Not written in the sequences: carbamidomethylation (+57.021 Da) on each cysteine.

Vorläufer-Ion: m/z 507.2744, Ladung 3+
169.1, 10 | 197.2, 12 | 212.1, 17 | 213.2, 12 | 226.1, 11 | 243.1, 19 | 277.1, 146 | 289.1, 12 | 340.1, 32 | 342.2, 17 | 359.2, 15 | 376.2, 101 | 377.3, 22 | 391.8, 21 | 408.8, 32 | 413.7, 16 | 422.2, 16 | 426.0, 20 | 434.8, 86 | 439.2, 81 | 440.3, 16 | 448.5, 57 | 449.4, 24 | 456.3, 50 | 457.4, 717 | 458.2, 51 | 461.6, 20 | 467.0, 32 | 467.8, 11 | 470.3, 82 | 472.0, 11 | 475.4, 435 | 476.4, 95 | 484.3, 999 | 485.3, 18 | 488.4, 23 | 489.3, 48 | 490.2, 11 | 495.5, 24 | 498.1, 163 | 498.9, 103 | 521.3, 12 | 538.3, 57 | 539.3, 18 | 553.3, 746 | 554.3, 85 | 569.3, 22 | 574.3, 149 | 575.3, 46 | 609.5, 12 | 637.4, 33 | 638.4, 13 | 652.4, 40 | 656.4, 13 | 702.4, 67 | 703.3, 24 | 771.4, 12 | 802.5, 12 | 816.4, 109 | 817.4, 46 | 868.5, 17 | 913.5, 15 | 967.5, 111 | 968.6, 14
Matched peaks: y5^2 at 277.1, b8^2 at 434.8, y4 at 456.3, b4 at 470.3, b9-H2O^2 at 475.4, b9^2 at 484.3, y5 at 553.3, b5 at 569.3, y6 at 652.4, b8 at 868.5, b9 at 967.5, b9 iso1 at 968.6
Potential peptides:
#1 RQQGVGNQVPPSPR - secure
Modified residues: none
Elemental formula: C63H106N24O20
Theoretical neutral mass: 1518.8015 Da
Intensity explained: 51%
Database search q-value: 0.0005
From protein: Carboxylesterase/lipase Culp6 (cut6, O53581)
Location: 211-224
Protein's organism: Mycobacterium tuberculosis
Neutral mass: 1518.801 Da
Residues the ladder does not order: R1-G4, G6-Q8, P11-R14

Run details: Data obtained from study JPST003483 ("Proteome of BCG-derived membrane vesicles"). The sample material stems from Mycobacterium tuberculosis variant bovis BCG. The sample: strain: BCG; material: membrane vesicles; extract: SDS-PAGE in-gel tryptic digest. The digest was prepared with trypsin. The spectra were recorded on LTQ Orbitrap Velos Pro. Fragment tolerance: 0.5 m/z.